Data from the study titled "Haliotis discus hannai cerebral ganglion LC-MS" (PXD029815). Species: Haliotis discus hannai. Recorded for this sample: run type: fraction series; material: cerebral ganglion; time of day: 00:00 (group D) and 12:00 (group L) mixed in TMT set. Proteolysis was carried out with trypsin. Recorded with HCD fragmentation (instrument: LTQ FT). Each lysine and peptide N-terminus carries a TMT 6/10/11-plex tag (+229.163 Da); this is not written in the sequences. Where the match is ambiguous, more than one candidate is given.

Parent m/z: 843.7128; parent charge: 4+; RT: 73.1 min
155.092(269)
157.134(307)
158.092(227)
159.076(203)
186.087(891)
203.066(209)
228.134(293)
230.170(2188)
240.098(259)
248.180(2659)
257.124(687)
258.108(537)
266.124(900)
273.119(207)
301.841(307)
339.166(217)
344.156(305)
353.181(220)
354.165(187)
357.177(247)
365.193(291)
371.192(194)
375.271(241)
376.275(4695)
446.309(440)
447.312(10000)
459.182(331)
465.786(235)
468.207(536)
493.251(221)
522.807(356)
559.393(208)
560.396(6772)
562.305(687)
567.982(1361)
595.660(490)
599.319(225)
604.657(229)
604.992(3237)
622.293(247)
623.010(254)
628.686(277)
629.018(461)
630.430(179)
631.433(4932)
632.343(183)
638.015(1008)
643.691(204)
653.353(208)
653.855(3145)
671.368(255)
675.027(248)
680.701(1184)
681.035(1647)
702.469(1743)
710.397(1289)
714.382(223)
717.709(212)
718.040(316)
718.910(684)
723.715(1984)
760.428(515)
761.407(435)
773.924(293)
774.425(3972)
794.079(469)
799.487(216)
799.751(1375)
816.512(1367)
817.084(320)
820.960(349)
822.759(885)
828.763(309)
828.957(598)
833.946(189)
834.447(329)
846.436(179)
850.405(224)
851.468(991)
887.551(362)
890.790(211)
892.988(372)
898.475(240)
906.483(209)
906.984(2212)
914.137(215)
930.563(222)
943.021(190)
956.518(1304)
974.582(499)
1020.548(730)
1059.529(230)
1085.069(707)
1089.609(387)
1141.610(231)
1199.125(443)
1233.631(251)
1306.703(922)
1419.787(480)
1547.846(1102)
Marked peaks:
230.170	intact tag
257.124	internal-ANA
273.119	internal-SAN
344.156	internal-SANA
353.181	internal-QEL-H2O
357.177	internal-DLQ
365.193	internal-HQV
371.192	internal-QEL
376.275	y1
447.312	y2
493.251	internal-QHQV
560.396	y3
631.433	y4
702.469	y5
816.512	y6
887.551	y7
974.582	y8
1089.609	y9
Potential peptides: {"ARLTQENFDLQHQVQELDSANAALAK via the M+3 peak": 0.80, "other": 0.20}